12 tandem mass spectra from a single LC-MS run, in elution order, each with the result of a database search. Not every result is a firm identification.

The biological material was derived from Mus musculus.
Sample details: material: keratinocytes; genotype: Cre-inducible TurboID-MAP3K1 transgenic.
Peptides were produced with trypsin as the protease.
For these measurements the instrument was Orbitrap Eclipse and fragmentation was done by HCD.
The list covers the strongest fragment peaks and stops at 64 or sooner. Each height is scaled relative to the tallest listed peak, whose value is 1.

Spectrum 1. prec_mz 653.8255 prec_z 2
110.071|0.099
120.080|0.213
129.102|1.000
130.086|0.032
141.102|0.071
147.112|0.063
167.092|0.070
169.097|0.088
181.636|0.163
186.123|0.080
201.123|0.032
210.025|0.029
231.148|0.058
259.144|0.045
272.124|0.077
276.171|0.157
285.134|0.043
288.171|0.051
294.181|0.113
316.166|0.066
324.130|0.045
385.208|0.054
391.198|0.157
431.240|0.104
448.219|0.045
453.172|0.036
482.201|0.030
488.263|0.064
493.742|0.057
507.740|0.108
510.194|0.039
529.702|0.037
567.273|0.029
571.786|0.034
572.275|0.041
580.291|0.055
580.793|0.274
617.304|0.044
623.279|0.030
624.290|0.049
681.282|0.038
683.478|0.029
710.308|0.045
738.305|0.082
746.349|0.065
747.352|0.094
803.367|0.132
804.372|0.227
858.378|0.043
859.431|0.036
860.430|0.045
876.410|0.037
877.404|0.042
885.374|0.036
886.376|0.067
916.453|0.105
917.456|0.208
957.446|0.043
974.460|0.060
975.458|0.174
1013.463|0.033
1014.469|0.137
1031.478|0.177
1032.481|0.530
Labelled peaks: H immonium = 110.07, F immonium = 120.08, y1-H2O = 129.10, y1-NH3 = 130.09, y1 = 147.11, b2-NH3 = 259.14, b2 = 276.17, y2 = 294.18, b3 = 391.20, y3 = 431.24, int EE(cam)H = 453.17, int GEE(cam)H = 510.19, y9^2 = 580.29, y4 = 617.30, y5 = 746.35, y6 = 803.37, b7 = 876.41, y7 = 916.45, b8 = 1013.46, y8 = 1031.48
Candidate peptides:
- FKDLGEE(cam)HFK, probability 0.65
- FKDLGEEH(cam)FK, probability 0.10
Localization is not certain.

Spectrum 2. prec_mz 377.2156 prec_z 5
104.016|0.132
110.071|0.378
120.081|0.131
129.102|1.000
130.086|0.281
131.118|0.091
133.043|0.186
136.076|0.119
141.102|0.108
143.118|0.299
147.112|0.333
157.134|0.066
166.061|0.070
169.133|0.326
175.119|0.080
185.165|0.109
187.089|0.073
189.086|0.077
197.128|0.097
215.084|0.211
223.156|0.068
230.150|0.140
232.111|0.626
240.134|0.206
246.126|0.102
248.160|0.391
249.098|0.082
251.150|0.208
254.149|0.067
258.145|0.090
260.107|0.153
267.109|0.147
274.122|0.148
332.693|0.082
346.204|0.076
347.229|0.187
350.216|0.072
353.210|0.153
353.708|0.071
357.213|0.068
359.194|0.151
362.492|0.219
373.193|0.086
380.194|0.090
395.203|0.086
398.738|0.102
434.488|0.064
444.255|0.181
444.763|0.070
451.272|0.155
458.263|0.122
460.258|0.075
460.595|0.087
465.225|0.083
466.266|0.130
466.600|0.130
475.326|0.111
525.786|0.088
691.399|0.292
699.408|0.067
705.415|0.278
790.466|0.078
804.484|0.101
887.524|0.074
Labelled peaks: H immonium = 110.07, y1-H2O = 129.10, y1-NH3 = 130.09, C(cam) immonium = 133.04, y1 = 147.11, y2-H2O = 230.15, a2 = 246.13, y2 = 248.16, b2 = 274.12, y6^2 = 346.20, y3 = 347.23, int EKV = 357.21, b3 = 373.19, int LHE = 380.19, int EKVT = 458.26, y12^3 = 466.27, y12^3 iso1 = 466.60, y4 = 475.33, y6 = 691.40, y7 = 790.47, y8 = 887.52
Candidate peptides:
- LC(cam)VLHEK(me)TPVSEKVTK, probability 0.40
- LC(cam)VLHE(me)KTPVSEKVTK, probability 0.25
- LC(cam)VLHEKTPVSE(me)KVTK, probability 0.20
Localization is not certain.

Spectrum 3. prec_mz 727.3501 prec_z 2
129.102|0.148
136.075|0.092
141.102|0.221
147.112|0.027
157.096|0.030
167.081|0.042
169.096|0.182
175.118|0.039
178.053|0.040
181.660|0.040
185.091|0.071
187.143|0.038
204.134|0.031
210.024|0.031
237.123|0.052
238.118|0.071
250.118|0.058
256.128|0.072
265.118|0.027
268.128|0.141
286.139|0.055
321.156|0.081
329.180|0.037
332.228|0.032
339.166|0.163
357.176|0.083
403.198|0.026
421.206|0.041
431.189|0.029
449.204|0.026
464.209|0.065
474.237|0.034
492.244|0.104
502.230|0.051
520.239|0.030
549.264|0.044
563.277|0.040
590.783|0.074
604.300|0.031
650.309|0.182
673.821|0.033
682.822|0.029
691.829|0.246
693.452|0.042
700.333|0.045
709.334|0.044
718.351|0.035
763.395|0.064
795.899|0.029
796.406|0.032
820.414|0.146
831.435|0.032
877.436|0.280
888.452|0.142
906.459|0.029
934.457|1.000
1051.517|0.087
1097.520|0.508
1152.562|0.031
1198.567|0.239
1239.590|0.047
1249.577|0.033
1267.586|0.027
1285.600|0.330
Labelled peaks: Y immonium = 136.08, a2 = 141.10, int PS-CO = 157.10, int PS-H2O = 167.08, b2 = 169.10, y1 = 175.12, int PS = 185.09, int TY-CO = 237.12, b3-H2O = 238.12, b3 = 256.13, int TY = 265.12, int PST-H2O = 268.13, int PST = 286.14, a4 = 329.18, b4-H2O = 339.17, b4 = 357.18, int PSTY = 449.20, y4 = 464.21, a5 = 492.24, b5-H2O = 502.23, b5 = 520.24, y11^2 = 549.26, y5 = 563.28, y12-H2O^2 = 590.78, y6 = 650.31, y14-H2O^2 = 682.82, y14^2 = 691.83, y7 = 763.40, y8 = 820.41, y9 = 877.44, y10 = 934.46, y11 = 1097.52, y12 = 1198.57, y13-H2O = 1267.59, y13 = 1285.60
Candidate peptides:
- APSTYGGGLSVSS(fo)SR, probability 0.30
- APSTYGGGLSVSSS(fo)R, probability 0.30
- APSTYGGGLSVS(fo)SSR, probability 0.30
Localization is not certain.

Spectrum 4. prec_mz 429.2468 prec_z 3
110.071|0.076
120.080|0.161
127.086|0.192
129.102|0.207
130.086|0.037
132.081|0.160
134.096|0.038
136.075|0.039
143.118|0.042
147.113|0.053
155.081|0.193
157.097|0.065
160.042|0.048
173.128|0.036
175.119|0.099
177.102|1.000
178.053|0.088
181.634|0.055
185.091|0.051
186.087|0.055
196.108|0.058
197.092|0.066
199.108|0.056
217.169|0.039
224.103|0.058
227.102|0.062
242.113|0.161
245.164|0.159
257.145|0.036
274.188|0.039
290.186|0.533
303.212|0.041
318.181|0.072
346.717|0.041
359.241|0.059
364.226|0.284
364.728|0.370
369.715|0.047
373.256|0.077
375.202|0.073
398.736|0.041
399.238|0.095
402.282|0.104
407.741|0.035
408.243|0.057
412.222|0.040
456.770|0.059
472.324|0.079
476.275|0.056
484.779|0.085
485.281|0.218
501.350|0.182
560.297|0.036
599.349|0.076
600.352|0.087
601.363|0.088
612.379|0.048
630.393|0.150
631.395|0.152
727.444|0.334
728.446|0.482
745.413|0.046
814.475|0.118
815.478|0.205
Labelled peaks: F immonium = 120.08, int GP-CO = 127.09, y1-H2O = 129.10, y1-NH3 = 130.09, y1 = 147.11, int GP = 155.08, int PS-CO = 157.10, a1 = 177.10, int PS = 185.09, int PE-CO = 199.11, int GPS-H2O = 224.10, int PE = 227.10, int GPS = 242.11, a2 = 290.19, y2 = 303.21, b2 = 318.18, y6^2 = 364.23, b3 = 375.20, y7-H2O^2 = 398.74, y3 = 402.28, y7^2 = 407.74, y9^2 = 484.78, y4 = 501.35, y5-H2O = 612.38, y5 = 630.39, y6 = 727.44, y7 = 814.48
Candidate peptides:
- (cam)-FIGPSPEVVRK, probability 0.70

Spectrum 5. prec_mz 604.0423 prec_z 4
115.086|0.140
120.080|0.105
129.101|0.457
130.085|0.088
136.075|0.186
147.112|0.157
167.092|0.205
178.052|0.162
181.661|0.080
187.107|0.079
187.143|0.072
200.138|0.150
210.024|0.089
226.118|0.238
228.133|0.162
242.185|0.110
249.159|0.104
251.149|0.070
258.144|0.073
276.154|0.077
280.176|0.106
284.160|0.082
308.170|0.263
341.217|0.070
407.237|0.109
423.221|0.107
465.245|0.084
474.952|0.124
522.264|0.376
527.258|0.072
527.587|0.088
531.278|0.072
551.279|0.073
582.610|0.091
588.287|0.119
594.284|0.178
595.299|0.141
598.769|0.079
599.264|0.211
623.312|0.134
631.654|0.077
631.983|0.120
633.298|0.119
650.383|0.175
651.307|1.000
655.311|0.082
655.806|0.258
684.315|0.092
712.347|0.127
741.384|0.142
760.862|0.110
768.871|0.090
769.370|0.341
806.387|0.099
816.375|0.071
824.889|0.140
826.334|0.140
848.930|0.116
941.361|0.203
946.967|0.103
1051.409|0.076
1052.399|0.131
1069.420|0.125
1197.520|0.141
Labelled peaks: none
Candidate peptides: none found

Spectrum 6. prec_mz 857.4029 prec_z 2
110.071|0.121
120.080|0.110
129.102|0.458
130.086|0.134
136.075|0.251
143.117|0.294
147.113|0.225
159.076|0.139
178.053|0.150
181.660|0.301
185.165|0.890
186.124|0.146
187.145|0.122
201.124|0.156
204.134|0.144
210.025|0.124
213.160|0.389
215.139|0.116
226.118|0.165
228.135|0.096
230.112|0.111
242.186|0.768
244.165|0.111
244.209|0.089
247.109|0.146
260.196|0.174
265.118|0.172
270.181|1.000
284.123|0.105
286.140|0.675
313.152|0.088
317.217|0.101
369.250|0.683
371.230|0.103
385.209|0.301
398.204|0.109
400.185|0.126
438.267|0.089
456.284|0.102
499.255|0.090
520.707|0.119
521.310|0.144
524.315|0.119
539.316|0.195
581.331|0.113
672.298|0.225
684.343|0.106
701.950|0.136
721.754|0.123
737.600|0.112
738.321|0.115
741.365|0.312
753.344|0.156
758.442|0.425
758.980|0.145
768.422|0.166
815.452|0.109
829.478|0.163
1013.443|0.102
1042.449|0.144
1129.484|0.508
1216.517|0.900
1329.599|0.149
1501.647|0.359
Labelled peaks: y1-H2O = 129.10, y1-NH3 = 130.09, Y immonium = 136.08, y1 = 147.11, a2 = 185.17, int LS = 201.12, b2 = 213.16, a3 = 242.19, int TY-H2O = 247.11, y2 = 260.20, int TY = 265.12, b3 = 270.18, int LGD = 286.14, b4 = 385.21, y5 = 684.34, y6 = 741.37, y8 = 1042.45, y9 = 1129.48, y10 = 1216.52, y11 = 1329.60, y13 = 1501.65
Candidate peptides:
- VLGDLSSED(cam)GC(cam)TYLK, probability 0.35
- VLGDLSSE(cam)DGC(cam)TYLK, probability 0.35
Localization is not certain.

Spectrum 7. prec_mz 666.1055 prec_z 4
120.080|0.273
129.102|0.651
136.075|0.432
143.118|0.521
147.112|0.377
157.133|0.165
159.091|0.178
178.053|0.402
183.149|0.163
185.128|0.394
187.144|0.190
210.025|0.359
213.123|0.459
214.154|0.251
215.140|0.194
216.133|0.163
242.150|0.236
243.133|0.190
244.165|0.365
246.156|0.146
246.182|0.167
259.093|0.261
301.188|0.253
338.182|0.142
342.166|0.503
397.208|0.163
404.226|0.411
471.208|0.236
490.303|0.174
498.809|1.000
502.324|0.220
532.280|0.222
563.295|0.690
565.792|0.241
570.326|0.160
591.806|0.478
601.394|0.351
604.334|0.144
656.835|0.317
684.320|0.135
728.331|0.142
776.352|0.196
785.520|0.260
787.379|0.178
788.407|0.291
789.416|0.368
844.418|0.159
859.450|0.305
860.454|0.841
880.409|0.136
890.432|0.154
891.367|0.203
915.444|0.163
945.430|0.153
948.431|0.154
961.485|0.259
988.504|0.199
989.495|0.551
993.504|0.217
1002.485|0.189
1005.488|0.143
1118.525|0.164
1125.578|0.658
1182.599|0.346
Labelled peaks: F immonium = 120.08, a2 = 157.13, b2 = 185.13, y2 = 246.16, y10^2 = 563.30, y7 = 787.38, y8 = 915.44, y17^2 = 961.49, y10 = 1125.58
Candidate peptides:
- IAAGE(cam)KIPLSQEEIPLQGHAFEAR, probability 0.10
- IAAGEKIPLSQE(cam)EIPLQGHAFEAR, probability 0.05
- IAAGEKIPLSQEE(cam)IPLQGHAFEAR, probability 0.05
- (cam)-IAAGEKIPLSQEEIPLQGHAFEAR, probability 0.05
Localization is not certain.

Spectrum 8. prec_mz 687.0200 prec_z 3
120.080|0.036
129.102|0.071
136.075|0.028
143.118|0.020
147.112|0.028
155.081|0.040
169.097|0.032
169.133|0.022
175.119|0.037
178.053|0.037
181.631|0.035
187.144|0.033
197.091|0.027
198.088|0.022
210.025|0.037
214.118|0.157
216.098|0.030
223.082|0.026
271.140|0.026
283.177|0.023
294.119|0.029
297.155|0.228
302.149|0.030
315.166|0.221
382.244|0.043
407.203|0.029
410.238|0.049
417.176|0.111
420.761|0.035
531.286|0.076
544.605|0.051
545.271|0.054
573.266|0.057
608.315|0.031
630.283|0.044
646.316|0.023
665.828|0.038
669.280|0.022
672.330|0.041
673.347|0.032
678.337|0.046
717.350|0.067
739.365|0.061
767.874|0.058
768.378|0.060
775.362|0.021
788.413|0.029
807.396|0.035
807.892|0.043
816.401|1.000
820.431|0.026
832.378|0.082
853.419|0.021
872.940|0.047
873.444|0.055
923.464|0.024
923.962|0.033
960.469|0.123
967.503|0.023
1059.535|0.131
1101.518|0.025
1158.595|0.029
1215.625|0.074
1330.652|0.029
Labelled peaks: F immonium = 120.08, int PG = 155.08, y1 = 175.12, b2-NH3 = 197.09, int NT-H2O = 198.09, b2 = 214.12, int NT = 216.10, b3-H2O = 297.16, int PGF = 302.15, b3 = 315.17, b4-H2O = 410.24, int PGFD = 417.18, y4 = 531.29, int PGFDGV = 573.27, y11^2 = 608.32, y5 = 646.32, y12^2 = 665.83, y6 = 717.35, y13^2 = 739.37, y14^2 = 767.87, y14^2 iso1 = 768.38, y15-H2O^2 = 807.40, y15-NH3^2 = 807.89, y15^2 = 816.40, y7 = 832.38, y16^2 = 872.94, y16^2 iso1 = 873.44, y17^2 = 923.46, y17^2 iso1 = 923.96, y8 = 960.47, y9 = 1059.54, y10 = 1158.60, y11 = 1215.63, y12 = 1330.65
Candidate peptides:
- VNTIPGFDGVVKDADE(cam)AVR, probability 0.70

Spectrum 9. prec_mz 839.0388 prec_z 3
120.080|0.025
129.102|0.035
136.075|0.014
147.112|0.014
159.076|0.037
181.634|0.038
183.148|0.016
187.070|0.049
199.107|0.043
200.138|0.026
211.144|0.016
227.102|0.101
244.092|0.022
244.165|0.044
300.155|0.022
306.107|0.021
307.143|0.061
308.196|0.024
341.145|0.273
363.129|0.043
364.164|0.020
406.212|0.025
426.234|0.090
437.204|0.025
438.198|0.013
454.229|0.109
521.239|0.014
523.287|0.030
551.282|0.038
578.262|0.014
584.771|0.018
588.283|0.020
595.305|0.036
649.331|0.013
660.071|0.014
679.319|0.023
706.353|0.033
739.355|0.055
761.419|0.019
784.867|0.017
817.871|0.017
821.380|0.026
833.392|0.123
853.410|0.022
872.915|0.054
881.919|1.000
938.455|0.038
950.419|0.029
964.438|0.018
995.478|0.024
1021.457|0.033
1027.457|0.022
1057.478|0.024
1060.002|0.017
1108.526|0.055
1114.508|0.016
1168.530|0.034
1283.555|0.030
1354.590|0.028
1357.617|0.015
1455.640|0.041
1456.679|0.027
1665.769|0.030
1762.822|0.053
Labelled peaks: F immonium = 120.08, y1-H2O = 129.10, Y immonium = 136.08, y1 = 147.11, y2 = 244.17, b2 = 306.11, b3 = 363.13, y17^2 = 1027.46
Candidate peptides:
- (fo)-YNGVFQEC(cam)C(cam)QAEDKGAC(cam)LLPK, probability 0.40

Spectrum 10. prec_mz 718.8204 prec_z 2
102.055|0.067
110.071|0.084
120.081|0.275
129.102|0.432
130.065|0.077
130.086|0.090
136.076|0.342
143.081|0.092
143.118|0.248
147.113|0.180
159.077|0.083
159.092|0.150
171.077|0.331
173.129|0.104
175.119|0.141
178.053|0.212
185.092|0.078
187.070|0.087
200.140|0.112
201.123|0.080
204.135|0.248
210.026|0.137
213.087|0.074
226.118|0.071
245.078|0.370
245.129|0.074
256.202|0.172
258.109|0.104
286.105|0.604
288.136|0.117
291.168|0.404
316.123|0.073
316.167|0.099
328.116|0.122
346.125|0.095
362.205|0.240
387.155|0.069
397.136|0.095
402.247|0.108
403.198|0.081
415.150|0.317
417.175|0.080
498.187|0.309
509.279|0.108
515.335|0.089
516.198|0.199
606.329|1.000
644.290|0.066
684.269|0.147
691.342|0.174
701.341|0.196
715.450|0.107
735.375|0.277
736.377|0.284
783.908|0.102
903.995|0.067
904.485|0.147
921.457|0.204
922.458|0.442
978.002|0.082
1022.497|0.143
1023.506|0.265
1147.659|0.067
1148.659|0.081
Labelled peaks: E immonium = 102.06, F immonium = 120.08, y1-H2O = 129.10, y1-NH3 = 130.09, a2 = 143.08, y1 = 147.11, int AS = 159.08, W immonium = 159.09, b2 = 171.08, int AD = 187.07, y2 = 204.14, int DE = 245.08, int PF = 245.13, a3 = 258.11, b3 = 286.11, int TW = 288.14, y3 = 291.17, int PFA = 316.17, int DET-H2O = 328.12, int DET = 346.13, y4 = 362.21, a4 = 387.16, b4-H2O = 397.14, int PFAS = 403.20, b4 = 415.15, b5-H2O = 498.19, y5 = 509.28, b5 = 516.20, y6 = 606.33, b6-H2O = 684.27, y7 = 735.38, y8 = 921.46, y9 = 1022.50
Candidate peptides:
- (fo)-AADETWEPFASGK, probability 0.85

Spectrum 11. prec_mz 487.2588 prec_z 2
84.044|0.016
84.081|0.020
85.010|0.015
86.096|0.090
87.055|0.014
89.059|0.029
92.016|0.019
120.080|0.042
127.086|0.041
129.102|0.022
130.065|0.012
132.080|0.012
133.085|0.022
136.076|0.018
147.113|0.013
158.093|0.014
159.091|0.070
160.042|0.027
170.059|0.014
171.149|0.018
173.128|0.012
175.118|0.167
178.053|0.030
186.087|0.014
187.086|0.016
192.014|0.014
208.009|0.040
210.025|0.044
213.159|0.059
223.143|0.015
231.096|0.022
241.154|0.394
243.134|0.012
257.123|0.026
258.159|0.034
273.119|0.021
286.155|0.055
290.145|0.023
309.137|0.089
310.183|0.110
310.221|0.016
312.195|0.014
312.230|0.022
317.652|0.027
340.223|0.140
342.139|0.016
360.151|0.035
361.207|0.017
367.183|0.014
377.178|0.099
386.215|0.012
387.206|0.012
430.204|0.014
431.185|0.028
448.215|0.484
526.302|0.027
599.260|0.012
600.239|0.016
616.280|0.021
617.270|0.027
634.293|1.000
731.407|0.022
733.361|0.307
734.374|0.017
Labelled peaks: L/I immonium = 86.10, y1-NH3 = 158.09, W immonium = 159.09, y1 = 175.12, a2 = 213.16, b2-H2O = 223.14, b2 = 241.15, int VW-CO = 258.16, y2-NH3 = 273.12, int VW = 286.16, y2 = 290.15, y5-NH3^2 = 309.14, a3 = 312.23, y5^2 = 317.65, b3 = 340.22, y3-NH3 = 360.15, y6^2 = 367.18, y3 = 377.18, y4-H2O = 430.20, y4-NH3 = 431.19, y4 = 448.22, b4 = 526.30, y5-H2O = 616.28, y5-NH3 = 617.27, y5 = 634.29, y6 = 733.36
Candidate peptides:
- (fo)-LVVWASDR, probability 0.85

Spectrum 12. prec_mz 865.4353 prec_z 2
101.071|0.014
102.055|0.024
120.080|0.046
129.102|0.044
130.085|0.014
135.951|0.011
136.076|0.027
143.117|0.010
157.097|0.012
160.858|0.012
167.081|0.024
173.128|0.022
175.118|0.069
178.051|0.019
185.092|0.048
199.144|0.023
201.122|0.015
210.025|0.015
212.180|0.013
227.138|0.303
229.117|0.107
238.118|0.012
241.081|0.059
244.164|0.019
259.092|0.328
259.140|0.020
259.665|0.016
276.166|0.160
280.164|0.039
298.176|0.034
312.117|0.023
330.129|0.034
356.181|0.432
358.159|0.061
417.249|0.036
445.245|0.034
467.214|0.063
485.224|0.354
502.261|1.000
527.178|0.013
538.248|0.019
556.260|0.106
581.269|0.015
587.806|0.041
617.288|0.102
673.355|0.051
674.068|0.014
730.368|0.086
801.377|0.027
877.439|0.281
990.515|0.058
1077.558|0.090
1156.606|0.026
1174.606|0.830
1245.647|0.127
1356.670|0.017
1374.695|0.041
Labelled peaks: E immonium = 102.06, F immonium = 120.08, int PS-CO = 157.10, int PS-H2O = 167.08, int SI-CO = 173.13, y1 = 175.12, int PS = 185.09, a2 = 199.14, int SI = 201.12, b2 = 227.14, int VE = 229.12, int EE-H2O = 241.08, int EE = 259.09, y2-NH3 = 259.14, y2 = 276.17, int PSI-H2O = 280.16, int PSI = 298.18, int EEA-H2O = 312.12, int EEA = 330.13, b3 = 356.18, int VEE = 358.16, int PSIF = 445.25, b4-H2O = 467.21, b4 = 485.22, y4 = 502.26, b5-H2O = 538.25, b5 = 556.26, y10^2 = 587.81, y5 = 617.29, int PSIFLD = 673.36, y6 = 730.37, y7 = 877.44, y8 = 990.52, y9 = 1077.56, y10-H2O = 1156.61, y10 = 1174.61, y11 = 1245.65, y12-H2O = 1356.67, y12 = 1374.70
Candidate peptides:
- (fo)-VVEEAPSIFLDPETR, probability 0.85